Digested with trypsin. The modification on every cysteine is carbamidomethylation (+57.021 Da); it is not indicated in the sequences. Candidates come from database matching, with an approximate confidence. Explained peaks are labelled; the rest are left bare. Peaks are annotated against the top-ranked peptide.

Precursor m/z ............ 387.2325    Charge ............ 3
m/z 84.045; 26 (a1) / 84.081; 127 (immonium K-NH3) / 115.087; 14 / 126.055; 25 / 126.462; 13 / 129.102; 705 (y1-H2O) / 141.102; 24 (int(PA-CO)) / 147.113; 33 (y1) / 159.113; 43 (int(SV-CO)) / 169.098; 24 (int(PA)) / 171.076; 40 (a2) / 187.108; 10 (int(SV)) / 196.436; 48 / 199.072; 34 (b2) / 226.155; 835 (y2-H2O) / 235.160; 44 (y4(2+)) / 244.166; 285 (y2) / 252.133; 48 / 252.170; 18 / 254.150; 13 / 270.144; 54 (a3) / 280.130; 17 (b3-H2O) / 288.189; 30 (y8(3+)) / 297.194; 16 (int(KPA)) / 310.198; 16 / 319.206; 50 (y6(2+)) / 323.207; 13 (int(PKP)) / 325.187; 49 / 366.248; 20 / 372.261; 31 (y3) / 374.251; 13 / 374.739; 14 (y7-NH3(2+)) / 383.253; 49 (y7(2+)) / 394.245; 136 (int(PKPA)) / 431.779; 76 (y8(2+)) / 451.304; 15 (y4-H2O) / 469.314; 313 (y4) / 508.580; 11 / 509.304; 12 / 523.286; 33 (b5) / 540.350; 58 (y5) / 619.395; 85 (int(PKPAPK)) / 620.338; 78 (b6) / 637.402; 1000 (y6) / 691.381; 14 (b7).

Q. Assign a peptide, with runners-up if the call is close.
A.
1. [Gln->pyro-Glu]-QSVPKPAPKPK - 99%